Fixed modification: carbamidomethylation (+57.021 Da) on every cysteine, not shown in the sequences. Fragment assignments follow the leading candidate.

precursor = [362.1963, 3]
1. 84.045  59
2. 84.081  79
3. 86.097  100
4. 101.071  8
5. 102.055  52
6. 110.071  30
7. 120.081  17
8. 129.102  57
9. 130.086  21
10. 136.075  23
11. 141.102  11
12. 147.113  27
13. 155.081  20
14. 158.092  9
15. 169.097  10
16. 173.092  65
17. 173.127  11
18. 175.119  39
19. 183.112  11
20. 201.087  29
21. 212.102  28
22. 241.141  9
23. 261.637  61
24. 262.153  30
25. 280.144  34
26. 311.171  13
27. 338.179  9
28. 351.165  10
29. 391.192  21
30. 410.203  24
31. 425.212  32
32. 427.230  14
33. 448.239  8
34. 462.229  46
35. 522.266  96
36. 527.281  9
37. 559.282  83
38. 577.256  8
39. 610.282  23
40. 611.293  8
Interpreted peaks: 84.045 Imm-E-H2O, 84.081 Imm-K-NH3, 102.055 Imm-E, 158.092 y1-NH3, 175.119 y1, 262.153 y2, 280.144 y5 2+, 311.171 int(PNV), 391.192 y3, 410.203 b4-NH3, 427.230 b4, 462.229 y4, 559.282 y5
Putative peptide: SKPNVPAESR (0.99)
PTMs: none
Molecular formula: C45H77N15O16
Calculated mass: 1083.5673 Da
Mass error: -0.2 ppm
Backbone bonds with an ion: 6 of 9
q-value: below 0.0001
Protein: Serine/arginine-rich splicing factor 4 (Srsf4, Q8VE97)
Residues: 445-454
Organism: Mus musculus

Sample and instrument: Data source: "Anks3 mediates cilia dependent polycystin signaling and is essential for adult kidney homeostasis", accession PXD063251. Sample from Mus musculus. The sample: strain: Pkd1 flox/flox; Pax8rtTA; TetOCre; material: primary kidney cell culture; extract: anti-Anks3 immunoprecipitate, 75 kDa gel band. Digested with trypsin. Which instrument? Q Exactive Plus.